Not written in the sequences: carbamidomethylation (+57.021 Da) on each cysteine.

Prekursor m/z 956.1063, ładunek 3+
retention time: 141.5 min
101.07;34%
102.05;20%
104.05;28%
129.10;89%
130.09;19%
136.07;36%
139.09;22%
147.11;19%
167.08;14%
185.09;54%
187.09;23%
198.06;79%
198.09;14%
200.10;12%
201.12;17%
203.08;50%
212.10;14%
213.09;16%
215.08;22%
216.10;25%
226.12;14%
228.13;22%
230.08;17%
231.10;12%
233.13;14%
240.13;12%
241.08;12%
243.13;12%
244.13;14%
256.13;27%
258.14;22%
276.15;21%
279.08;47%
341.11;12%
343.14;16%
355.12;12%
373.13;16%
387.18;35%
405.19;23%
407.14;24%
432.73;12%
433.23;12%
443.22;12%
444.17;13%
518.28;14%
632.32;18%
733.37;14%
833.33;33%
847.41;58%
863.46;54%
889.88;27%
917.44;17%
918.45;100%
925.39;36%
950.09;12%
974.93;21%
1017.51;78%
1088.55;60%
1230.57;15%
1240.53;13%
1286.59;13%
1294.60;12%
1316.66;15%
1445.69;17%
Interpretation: MM(+15.99)QTENDLDKAQEDLAVANTNLEEK
Assignment confidence: weak
Also possible: M(+15.99)MQTENDLDKAQEDLAVANTNLEEK (weak)
Measured neutral mass: 2865.297 Da
Peak assignments (best match): 918.45 y8, 129.10 y1-H2O, 1017.51 y9, 1088.55 y10, 847.41 y7, 279.08 b2, 925.39 b16++, 387.18 y3-H2O, 101.07 imm Q, 833.33 b14++, 104.05 imm M, 889.88 b15++, 216.10 internal NT, 407.14 b3, 405.19 y3, 258.14 y2-H2O, 228.13 internal NL, 215.08 b2-CH4SO, 974.93 b17++, 276.15 y2, 102.05 imm E, 147.11 y1, 130.09 y1-NH3, 632.32 y5, 230.08 internal ND, 1445.69 y13, 373.13 internal QED, 343.14 b3-CH4SO, 213.09 internal TE-H2O, 1316.66 y12, 1230.57 y22++, 198.09 internal NT-H2O, 518.28 y4, 733.37 y6, 244.13 internal DK, 444.17 internal AQED, 231.10 internal TE, 355.12 internal QED-H2O, 243.13 internal LE, 950.09 p-H2O+++, 443.22 internal DKAQ, 200.10 internal AQ

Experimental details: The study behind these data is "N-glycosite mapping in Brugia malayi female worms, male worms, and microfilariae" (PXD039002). The sample is from Brugia malayi. Experimental condition: material: whole worms; time: adult male; treatment: PNGase F deglycosylation in 18O water; extract: total tryptic peptides (no enrichment). The sample was digested using trypsin. The measurements were made on Q Exactive.